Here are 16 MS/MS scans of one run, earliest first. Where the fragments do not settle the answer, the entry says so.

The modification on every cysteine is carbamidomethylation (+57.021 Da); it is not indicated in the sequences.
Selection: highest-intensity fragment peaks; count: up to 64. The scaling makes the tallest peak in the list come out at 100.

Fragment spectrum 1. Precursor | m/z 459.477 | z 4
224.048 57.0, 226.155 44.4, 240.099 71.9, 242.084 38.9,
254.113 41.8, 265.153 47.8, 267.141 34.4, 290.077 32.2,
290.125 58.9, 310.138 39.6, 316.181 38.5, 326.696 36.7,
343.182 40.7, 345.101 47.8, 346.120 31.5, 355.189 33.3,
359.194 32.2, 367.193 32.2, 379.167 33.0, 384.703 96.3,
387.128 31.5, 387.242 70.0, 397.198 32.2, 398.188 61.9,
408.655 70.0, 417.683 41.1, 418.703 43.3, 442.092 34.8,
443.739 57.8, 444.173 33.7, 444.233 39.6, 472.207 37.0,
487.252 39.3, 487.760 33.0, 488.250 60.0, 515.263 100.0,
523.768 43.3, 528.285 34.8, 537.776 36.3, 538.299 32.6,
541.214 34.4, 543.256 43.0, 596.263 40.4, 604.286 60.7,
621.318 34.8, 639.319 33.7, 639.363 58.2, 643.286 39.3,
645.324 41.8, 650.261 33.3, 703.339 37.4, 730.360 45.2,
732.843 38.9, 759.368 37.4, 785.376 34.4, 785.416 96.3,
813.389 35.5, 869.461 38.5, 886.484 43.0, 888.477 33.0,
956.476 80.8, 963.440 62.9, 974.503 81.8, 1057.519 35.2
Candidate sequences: {"IKETECTSTQERQPK": "90%"}
Observed mass: 1833.879 Da
Annotation: y6 (785.416) | y7 (886.484) | y7++ (443.739) | y8++ (487.252) | y9++ (537.776) | y12++ (732.843) | y2-H2O (226.155) | y3-NH3 (355.189) | y5-H2O (639.363) | y6-NH3++ (384.703) | y7-NH3 (869.461) | y8-NH3 (956.476) | y9-NH3 (1057.519)

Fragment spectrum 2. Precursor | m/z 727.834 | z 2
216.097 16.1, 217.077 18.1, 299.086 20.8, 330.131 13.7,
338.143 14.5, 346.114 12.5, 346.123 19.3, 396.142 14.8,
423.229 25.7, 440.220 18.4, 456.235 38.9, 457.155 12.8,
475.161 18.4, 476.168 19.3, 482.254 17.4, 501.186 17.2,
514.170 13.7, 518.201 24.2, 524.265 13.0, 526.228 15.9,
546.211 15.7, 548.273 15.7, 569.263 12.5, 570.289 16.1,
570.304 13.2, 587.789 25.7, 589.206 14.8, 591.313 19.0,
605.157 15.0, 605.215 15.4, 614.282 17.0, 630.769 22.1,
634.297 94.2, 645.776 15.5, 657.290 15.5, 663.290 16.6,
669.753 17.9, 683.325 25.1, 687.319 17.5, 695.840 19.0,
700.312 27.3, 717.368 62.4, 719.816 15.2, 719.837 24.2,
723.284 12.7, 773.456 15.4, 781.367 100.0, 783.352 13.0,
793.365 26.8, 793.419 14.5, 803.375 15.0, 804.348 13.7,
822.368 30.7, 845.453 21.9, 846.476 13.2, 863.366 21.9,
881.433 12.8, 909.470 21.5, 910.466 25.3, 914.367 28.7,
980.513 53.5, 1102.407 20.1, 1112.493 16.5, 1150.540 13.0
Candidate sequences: {"SEEEAKFPTM[Oxidation]NR": "90%"}
Observed mass: 1453.653 Da
Annotation: y5 (634.297) | y6 (781.367) | y7 (909.470) | y8 (980.513) | b3 (346.123) | b4 (475.161) | b5 (546.211) | y5-CH4SO (570.304) | y6-CH4SO (717.368) | b4-H2O (457.155) | b7-NH3 (804.348) | internal-EEA (330.131)

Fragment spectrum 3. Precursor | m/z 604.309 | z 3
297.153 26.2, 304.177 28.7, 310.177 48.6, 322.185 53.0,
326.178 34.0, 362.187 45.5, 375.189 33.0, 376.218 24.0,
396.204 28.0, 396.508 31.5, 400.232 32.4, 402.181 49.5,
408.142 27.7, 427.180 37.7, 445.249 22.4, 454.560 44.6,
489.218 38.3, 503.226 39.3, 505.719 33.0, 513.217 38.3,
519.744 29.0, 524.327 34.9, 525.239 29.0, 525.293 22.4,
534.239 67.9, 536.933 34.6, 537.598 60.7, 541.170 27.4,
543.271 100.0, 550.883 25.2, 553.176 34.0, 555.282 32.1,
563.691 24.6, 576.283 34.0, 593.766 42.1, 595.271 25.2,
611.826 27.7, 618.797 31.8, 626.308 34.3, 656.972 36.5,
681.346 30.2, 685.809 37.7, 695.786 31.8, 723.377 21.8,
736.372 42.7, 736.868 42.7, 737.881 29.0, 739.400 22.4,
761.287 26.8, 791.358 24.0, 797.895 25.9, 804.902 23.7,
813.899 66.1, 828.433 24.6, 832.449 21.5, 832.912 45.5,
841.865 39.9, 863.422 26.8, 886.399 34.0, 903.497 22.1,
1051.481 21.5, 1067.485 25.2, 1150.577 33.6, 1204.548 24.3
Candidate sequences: {"AIHSNNREDITHIYK": "98%"}
Observed mass: 1809.905 Da
Annotation: y2 (310.177) | y7++ (445.249) | y13++ (813.899) | b3 (322.185) | b10 (1150.577) | b11++ (626.308) | b14++ (832.912) | y12-H2O++ (736.372) | y12-NH3++ (736.868) | y13-H2O++ (804.902) | b3-H2O (304.177)

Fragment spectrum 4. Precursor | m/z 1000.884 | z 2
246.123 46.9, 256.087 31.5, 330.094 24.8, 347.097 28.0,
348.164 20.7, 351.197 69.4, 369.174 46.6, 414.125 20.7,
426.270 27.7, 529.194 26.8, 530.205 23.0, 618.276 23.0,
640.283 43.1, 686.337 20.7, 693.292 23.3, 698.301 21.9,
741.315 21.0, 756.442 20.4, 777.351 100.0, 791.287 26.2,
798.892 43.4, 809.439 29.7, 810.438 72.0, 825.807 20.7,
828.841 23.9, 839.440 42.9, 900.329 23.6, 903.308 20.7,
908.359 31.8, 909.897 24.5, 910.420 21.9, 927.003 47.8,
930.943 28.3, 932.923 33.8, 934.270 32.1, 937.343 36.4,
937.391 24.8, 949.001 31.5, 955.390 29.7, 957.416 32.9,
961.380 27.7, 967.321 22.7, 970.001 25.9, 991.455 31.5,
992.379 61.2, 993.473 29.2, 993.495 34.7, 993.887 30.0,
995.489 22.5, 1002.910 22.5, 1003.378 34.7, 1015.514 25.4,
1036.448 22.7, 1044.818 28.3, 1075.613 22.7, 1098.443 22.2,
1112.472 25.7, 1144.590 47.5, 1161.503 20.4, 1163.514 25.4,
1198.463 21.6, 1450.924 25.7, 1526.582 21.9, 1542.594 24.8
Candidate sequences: {"GECLCGQCVCHSSDFGK": "90%"}
Observed mass: 1999.753 Da
Annotation: y3 (351.197) | y6 (640.283) | y7 (777.351) | y8 (937.391) | y9 (1036.448) | b3 (347.097) | b14++ (825.807) | precursor-NH3++ (992.379)

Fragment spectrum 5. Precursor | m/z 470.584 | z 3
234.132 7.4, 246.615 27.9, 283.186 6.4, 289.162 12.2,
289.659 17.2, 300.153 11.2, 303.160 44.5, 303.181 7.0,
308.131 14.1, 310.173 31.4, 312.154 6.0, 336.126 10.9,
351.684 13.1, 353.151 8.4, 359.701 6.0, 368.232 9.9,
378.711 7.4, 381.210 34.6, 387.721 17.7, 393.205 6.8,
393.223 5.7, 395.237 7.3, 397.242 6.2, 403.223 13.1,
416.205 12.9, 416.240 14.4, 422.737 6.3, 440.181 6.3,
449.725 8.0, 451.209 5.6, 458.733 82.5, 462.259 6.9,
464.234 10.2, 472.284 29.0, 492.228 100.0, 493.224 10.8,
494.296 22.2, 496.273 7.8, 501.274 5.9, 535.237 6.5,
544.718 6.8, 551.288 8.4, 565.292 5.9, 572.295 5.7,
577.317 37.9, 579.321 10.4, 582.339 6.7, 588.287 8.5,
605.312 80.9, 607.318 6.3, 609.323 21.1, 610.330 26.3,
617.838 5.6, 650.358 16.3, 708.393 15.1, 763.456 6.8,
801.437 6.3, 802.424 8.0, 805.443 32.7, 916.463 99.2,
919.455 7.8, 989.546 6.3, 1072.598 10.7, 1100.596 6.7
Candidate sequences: {"AFLCLSLIGPYR": "30%", "TVSTSRQTMRSR": "15%"}
Observed mass: 1408.730 Da
Annotation for the leading candidate: b4 (492.228) | b5 (605.312) | b7 (805.443) | b10 (1072.598) | a4 (464.234) | a5 (577.317)

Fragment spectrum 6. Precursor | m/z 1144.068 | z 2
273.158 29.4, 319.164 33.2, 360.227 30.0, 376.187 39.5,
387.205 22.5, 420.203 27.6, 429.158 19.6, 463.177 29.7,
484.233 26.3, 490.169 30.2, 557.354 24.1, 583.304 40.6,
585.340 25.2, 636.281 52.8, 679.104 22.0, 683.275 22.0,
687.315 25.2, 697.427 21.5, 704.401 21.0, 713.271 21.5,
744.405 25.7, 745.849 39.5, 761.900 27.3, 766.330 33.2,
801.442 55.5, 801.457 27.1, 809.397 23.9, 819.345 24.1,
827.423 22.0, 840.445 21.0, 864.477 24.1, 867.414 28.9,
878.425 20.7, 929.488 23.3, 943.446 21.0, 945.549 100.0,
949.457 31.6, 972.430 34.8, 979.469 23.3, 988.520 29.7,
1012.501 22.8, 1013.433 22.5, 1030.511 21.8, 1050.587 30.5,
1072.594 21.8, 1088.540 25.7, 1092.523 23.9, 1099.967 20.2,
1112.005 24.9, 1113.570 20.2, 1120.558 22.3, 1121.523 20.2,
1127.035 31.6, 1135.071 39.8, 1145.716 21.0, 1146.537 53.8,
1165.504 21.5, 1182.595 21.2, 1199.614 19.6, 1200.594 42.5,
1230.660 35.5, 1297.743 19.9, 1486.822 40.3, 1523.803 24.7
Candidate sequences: {"LLVDDDRGVSEPLLETDTGDK": "90%"}
Observed mass: 2286.121 Da
Annotation: y3 (319.164) | y4 (420.203) | y6 (636.281) | y8 (878.425) | y10 (1088.540) | b7 (827.423) | b11 (1199.614) | b14++ (761.900) | y18-H2O++ (972.430) | b8-NH3 (867.414) | precursor-H2O++ (1135.071)

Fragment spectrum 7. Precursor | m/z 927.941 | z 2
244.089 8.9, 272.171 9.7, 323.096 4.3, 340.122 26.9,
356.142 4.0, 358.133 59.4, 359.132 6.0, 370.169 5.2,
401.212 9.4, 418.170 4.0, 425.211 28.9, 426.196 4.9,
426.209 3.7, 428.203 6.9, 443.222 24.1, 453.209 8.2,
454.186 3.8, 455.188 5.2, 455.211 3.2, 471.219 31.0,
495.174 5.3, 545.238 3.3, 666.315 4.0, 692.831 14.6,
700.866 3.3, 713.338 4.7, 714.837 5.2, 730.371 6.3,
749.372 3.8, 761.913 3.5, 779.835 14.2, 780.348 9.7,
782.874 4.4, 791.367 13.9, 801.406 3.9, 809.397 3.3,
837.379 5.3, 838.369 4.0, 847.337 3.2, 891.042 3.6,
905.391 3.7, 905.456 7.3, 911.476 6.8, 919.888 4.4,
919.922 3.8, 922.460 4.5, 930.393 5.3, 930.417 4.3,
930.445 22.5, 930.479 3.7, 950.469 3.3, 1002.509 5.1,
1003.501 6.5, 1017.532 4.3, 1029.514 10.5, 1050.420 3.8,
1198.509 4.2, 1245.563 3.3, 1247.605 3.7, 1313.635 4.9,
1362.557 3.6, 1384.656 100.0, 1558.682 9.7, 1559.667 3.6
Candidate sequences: {"ENNIPEEVEASELEPR": "99%"}
Observed mass: 1853.867 Da
Annotation: y2 (272.171) | y3 (401.212) | y6 (730.371) | y7 (801.406) | y8 (930.445) | y9 (1029.514) | y12 (1384.656) | y12++ (692.831) | y13++ (749.372) | b2 (244.089) | b3 (358.133) | b4 (471.219) | y6-NH3 (713.338) | b3-H2O (340.122) | b4-H2O (453.209) | b4-NH3 (454.186) | a4 (443.222) | internal-PEE (356.142) | internal-PEEV (455.211)

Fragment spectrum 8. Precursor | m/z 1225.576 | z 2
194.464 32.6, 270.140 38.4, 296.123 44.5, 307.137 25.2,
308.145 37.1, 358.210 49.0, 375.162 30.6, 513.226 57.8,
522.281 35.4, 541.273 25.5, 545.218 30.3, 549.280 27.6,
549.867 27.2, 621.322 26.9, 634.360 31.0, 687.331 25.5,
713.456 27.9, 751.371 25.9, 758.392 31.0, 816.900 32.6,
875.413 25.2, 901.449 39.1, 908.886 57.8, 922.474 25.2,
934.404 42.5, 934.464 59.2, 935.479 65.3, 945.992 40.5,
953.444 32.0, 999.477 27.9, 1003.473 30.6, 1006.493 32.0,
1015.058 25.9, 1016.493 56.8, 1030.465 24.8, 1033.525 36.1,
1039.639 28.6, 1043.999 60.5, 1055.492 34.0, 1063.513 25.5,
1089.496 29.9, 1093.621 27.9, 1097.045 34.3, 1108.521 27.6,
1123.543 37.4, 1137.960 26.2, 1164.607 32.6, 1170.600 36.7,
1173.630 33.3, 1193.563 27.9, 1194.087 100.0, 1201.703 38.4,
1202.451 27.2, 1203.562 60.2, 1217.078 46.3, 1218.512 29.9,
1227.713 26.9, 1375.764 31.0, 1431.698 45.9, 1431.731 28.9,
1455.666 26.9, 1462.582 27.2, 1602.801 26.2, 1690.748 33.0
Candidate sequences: {"AYWQVHM[Oxidation]DQLEVGNELTLCK": "60%"}
Observed mass: 2449.137 Da
Annotation: y2 (307.137) | y5 (634.360) | y8 (934.464) | y9 (1033.525) | y18++ (1108.521) | b15++ (908.886) | y9-NH3 (1016.493) | y13-NH3++ (751.371) | y17-H2O++ (1006.493) | b18-H2O++ (1063.513) | precursor-NH3++ (1217.078)

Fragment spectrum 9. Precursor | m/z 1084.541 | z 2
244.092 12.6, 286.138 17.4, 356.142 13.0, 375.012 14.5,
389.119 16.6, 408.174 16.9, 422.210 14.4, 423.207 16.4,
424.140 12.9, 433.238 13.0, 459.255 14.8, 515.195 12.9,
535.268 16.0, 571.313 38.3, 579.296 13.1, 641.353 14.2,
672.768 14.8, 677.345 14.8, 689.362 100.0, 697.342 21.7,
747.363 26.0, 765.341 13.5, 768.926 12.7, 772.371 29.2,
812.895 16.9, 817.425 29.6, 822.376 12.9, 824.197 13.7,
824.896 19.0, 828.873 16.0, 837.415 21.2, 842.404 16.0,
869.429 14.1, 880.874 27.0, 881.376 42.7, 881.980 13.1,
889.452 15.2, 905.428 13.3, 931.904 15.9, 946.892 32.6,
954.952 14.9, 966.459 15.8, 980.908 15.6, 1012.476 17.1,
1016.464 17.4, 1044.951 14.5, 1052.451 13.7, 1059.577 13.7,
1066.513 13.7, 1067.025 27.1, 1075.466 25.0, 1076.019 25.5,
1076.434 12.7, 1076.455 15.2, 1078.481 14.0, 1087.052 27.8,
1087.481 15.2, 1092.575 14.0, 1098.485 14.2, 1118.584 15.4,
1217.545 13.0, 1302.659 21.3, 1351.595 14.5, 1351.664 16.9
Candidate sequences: {"LLDGIQDNYTFAQPGIQM[Oxidation]K": "90%"}
Observed mass: 2167.067 Da
Annotation: y3 (422.210) | y6 (689.362) | y7 (817.425) | y14++ (828.873) | b8 (869.429) | b12 (1351.664) | y10-H2O (1118.584) | y16-NH3++ (905.428) | precursor-NH3++ (1076.019) | internal-LDG (286.138)

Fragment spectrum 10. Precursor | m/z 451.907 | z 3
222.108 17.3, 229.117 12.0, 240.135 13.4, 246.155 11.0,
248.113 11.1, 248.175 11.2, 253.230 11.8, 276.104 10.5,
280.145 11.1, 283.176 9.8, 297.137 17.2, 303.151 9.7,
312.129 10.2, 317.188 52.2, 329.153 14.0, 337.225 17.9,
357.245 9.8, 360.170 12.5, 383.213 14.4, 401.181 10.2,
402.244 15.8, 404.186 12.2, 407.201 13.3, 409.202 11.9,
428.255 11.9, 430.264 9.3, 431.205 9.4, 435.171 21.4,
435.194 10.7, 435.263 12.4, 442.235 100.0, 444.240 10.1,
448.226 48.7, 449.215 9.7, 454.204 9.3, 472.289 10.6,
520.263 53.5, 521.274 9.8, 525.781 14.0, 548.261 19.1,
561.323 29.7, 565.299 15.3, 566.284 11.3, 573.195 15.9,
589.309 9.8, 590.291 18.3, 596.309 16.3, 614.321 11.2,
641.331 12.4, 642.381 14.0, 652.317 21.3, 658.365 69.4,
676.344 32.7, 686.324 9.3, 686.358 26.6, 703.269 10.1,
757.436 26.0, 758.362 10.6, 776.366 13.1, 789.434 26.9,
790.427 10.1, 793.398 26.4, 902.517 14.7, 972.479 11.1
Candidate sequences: {"WQHLLDLMAAR": "99%"}
Observed mass: 1352.699 Da
Annotation: y2 (246.155) | y3 (317.188) | y4 (448.226) | y5 (561.323) | y6 (676.344) | y7 (789.434) | y8 (902.517) | b4 (565.299) | b6 (793.398) | b10++ (590.291) | y4-NH3 (431.205) | b2-H2O (297.137) | b3-NH3 (435.171) | b4-NH3 (548.261) | b6-NH3 (776.366)

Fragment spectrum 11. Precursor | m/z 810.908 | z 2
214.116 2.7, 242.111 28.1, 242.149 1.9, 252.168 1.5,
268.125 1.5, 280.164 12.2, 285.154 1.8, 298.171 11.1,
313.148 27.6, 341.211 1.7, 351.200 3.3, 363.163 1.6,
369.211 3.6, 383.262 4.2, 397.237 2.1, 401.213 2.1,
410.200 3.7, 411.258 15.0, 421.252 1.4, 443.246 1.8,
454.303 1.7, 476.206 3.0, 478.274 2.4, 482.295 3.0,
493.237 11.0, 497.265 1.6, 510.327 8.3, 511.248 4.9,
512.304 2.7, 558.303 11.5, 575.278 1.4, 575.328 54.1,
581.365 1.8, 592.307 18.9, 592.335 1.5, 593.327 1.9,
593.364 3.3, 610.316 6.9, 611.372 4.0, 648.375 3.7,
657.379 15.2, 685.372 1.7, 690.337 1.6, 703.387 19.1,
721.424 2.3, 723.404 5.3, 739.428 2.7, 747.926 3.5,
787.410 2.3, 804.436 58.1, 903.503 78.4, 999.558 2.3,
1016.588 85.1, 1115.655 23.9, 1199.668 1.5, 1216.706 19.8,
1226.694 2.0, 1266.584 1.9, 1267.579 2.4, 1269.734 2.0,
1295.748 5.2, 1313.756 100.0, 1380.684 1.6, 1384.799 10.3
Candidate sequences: {"IQLADWMEDKFPK": "60%"}
Observed mass: 1619.801 Da
Annotation: y10 (1266.584) | y11++ (690.337) | b2 (242.149) | y10 13C (1267.579)

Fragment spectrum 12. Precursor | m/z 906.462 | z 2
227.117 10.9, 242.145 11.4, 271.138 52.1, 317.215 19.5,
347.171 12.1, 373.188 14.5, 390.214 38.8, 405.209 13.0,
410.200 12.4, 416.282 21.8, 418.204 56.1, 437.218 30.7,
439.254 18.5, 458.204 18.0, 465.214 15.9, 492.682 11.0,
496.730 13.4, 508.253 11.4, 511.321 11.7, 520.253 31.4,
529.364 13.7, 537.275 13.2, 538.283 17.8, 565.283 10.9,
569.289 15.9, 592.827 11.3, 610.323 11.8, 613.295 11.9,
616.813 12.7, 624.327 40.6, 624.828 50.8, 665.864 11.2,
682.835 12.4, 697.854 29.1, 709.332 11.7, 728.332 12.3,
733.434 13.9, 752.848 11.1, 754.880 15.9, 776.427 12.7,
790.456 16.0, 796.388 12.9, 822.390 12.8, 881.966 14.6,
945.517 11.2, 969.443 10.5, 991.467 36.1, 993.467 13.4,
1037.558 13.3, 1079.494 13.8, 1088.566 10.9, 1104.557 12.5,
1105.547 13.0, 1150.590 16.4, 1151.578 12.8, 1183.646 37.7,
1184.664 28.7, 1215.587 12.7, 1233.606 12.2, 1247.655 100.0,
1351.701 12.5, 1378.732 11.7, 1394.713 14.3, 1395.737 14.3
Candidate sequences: {"AQAFFPNM[Oxidation]VNM[Oxidation]LVLGK": "99%"}
Observed mass: 1810.909 Da
Annotation: y3 (317.215) | y4 (416.282) | y5 (529.364) | y7 (790.456) | y10 (1150.590) | y11 (1247.655) | y11++ (624.327) | y12 (1394.713) | y12++ (697.854) | b3 (271.138) | b4 (418.204) | b5 (565.283) | y11-CH4SO (1183.646) | y12-CH4SO++ (665.864) | a4 (390.214) | a5 (537.275) | internal-QAF (347.171) | internal-PNM[Oxidation]V (458.204) | y11++ 13C (624.828)

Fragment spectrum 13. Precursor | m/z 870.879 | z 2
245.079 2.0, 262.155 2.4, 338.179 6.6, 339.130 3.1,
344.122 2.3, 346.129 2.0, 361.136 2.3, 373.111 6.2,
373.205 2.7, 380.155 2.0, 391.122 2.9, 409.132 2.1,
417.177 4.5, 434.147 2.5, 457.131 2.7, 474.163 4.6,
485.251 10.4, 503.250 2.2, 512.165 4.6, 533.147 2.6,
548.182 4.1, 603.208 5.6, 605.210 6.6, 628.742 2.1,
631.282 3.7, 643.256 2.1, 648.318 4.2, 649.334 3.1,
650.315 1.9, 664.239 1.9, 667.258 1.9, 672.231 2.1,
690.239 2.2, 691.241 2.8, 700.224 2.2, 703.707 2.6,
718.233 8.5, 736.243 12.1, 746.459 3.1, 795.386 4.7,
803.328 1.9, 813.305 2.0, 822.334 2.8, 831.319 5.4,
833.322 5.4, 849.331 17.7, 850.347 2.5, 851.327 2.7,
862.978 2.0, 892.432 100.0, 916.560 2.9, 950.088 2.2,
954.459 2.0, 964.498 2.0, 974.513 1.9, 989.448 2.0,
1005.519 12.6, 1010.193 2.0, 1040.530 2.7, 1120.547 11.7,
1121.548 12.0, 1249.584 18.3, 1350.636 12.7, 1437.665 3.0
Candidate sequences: {"GMDSTEDIPFYFYR": "99%"}
Observed mass: 1739.743 Da
Annotation: y2 (338.179) | y3 (485.251) | y4 (648.318) | y5 (795.386) | y6 (892.432) | y7 (1005.519) | y8 (1120.547) | y9 (1249.584) | y10 (1350.636) | y11 (1437.665) | b4 (391.122) | b7 (736.243) | b8 (849.331) | y4-NH3 (631.282) | b4-H2O (373.111) | b5-H2O (474.163) | b6-H2O (603.208) | b7-H2O (718.233) | b8-H2O (831.319) | internal-ED (245.079) | y8 13C (1121.548)

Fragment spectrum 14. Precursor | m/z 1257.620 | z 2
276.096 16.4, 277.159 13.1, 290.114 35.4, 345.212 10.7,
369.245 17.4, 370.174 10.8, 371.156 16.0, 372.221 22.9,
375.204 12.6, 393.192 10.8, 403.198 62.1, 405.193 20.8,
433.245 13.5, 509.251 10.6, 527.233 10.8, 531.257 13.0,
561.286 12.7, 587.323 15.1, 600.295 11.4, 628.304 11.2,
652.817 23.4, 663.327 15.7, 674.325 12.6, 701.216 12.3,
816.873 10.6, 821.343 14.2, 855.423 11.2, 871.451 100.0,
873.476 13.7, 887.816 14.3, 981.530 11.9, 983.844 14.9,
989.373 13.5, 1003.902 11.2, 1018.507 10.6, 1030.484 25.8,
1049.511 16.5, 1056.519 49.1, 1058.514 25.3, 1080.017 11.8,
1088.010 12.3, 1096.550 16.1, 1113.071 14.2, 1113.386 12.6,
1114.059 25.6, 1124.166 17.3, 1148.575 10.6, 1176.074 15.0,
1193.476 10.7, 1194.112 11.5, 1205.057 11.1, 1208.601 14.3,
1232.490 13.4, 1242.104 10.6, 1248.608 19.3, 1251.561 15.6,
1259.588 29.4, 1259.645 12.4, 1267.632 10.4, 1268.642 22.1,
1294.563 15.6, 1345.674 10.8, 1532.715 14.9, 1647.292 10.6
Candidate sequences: {"AM[Oxidation]ALPSSGEGLAFFTFPNIDSPTK": "90%"}
Observed mass: 2513.225 Da
Annotation: y3 (345.212) | y8 (871.451) | y9 (1018.507) | y20++ (1056.519) | y21++ (1113.071) | y22++ (1148.575) | b3 (290.114) | b4 (403.198) | b7 (674.325) | b11 (1030.484) | b13 (1248.608) | a4 (375.204)

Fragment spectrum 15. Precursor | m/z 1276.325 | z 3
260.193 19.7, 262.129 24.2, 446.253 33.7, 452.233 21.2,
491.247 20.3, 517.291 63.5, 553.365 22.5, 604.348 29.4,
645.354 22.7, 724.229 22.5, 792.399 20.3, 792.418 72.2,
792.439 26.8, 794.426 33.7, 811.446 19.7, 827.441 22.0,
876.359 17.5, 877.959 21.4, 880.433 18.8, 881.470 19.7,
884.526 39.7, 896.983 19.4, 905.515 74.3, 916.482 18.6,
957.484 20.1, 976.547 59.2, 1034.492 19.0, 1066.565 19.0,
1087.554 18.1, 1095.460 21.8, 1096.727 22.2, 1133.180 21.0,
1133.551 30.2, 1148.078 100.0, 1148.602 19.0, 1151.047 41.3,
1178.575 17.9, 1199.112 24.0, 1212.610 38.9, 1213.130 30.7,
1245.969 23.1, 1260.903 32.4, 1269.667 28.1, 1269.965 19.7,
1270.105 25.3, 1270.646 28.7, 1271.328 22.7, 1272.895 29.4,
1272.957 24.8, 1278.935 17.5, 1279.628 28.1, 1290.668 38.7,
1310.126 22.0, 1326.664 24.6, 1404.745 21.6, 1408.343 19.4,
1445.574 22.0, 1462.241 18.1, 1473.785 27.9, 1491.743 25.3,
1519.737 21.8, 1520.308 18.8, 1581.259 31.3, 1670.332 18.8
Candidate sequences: {"M[Oxidation]LVVLLQANRDPDTAIDDAQVELDAQALFQAGELK": "90%"}
Observed mass: 3825.953 Da
Annotation: y2 (260.193) | y4 (446.253) | y5 (517.291) | y6 (645.354) | y7 (792.418) | y8 (905.515) | y9 (976.547) | y12 (1290.668) | y20++ (1087.554) | y24++ (1279.628) | b8 (884.526) | b15++ (827.441) | b21++ (1148.078) | b22++ (1212.610) | b24++ (1326.664) | precursor-NH3+++ (1270.646)

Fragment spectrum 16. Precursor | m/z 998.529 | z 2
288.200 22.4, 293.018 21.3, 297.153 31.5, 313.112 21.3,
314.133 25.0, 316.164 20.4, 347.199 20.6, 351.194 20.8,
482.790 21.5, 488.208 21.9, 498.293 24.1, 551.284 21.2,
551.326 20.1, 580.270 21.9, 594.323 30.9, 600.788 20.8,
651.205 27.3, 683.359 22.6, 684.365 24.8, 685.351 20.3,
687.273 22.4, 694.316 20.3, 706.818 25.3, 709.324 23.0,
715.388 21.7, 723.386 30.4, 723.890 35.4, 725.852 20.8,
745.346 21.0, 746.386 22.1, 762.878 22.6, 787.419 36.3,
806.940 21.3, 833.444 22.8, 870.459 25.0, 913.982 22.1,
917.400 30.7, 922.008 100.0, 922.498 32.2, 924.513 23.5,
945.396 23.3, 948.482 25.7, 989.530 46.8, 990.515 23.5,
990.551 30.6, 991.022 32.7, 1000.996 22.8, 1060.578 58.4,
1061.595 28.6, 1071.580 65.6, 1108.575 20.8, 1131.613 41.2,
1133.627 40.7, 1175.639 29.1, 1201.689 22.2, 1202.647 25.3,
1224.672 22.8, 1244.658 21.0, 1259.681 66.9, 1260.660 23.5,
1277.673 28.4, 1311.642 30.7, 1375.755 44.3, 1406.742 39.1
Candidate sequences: {"VDYVLFQAATAIMEAVVR": "90%"}
Observed mass: 1995.043 Da
Annotation: y9 (989.530) | y10 (1060.578) | y11 (1131.613) | y12 (1259.681) | y13 (1406.742) | b10 (1108.575)

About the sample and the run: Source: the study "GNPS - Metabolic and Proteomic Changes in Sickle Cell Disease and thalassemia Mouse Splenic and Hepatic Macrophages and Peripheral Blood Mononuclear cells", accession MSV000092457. Sample: Mus musculus. Sample details: material: spleen macrophages; health: beta-thalassemia; genotype: Hbbth3/+ (heterozygous beta1/beta2 globin deletion). Digestion protease: trypsin. Data acquired on timsTOF Pro 2.